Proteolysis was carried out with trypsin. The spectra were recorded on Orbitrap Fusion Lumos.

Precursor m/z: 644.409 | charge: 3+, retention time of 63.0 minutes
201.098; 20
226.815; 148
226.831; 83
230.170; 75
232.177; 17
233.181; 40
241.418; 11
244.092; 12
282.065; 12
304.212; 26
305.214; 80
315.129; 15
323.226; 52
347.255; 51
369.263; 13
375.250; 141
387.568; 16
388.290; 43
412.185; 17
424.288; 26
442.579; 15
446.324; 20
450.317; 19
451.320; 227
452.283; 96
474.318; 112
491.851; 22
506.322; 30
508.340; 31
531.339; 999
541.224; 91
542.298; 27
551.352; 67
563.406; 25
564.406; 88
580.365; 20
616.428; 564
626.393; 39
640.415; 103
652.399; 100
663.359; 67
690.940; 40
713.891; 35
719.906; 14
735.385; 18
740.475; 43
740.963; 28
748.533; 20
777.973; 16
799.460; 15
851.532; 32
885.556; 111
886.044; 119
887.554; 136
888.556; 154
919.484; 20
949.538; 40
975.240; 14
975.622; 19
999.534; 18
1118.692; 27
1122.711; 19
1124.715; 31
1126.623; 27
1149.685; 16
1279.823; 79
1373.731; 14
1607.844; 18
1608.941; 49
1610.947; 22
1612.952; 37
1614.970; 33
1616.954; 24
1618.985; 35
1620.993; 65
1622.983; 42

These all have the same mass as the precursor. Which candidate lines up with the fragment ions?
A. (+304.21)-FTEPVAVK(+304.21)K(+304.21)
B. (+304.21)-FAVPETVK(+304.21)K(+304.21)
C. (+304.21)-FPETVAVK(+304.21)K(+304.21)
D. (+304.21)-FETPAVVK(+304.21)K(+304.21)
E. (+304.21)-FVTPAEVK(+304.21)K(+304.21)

E; (+304.21)-FVTPAEVK(+304.21)K(+304.21). Compare the matched b and y ions: 6 for A, 6 for B, 6 for C, 6 for D and 11 for E.

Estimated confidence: confident
Peaks accounted for:
cleaved tag: 305.214
a1: 424.288
y1: 451.320
b1: 452.283
y3++: 491.851
b2: 551.352
y6++: 640.415
b3: 652.399
y7++: 690.940
y8++: 740.475
b8++: 740.963
b6: 949.538
y6: 1279.823